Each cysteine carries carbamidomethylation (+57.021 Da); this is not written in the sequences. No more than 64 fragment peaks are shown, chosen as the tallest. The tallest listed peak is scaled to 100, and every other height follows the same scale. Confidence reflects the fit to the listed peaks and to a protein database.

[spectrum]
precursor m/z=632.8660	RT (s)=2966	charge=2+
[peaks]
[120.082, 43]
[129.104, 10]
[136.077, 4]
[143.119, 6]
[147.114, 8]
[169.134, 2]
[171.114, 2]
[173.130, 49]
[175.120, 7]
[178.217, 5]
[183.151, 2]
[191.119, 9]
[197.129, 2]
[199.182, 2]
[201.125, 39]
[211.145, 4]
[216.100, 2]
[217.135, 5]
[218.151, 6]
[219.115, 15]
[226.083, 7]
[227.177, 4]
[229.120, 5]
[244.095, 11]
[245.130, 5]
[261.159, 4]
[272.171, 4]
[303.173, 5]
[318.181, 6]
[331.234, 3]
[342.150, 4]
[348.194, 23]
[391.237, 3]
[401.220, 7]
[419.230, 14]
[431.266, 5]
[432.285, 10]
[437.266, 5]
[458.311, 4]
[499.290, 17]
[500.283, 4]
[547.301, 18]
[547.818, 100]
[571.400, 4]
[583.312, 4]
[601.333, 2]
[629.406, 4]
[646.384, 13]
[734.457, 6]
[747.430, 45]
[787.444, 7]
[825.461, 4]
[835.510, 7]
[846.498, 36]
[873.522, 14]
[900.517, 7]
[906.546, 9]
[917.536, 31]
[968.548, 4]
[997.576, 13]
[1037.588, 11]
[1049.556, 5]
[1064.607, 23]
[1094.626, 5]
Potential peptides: {"SLFAVTVDTLAK": "99%"}
Modified residues: none; Molecular formula: C58H97N13O18; Theoretical neutral mass: 1263.7075 Da; Precursor error: +7.9 ppm; Bond coverage: 9 of 11; Observed mass: 1263.717 Da
Annotation: 120.082 Imm-F; 129.104 y1-H2O+; 143.119 internal-AV-CO; 147.114 y1+; 171.114 internal-AV; 173.130 a2+; 191.119 internal-FA-CO; 201.125 b2+; 218.151 y2+; 219.115 internal-FA; 261.159 internal-LF; 318.181 internal-FAV; 331.234 y3+; 348.194 b3+; 391.237 a4+; 401.220 b4-H2O+; 419.230 b4+; 431.266 internal-LFAV; 432.285 y4+; 601.333 b6-H2O+; 646.384 y6+; 747.430 y7+; 846.498 y8+; 900.517 y9-NH3+; 917.536 y9+; 1064.607 y10+

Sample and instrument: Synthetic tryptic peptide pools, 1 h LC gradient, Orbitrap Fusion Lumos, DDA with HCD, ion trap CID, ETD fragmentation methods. The sample: run type: standard; material: synthetic tryptic peptide pool. Fragmentation was done with HCD. Material: synthetic peptides.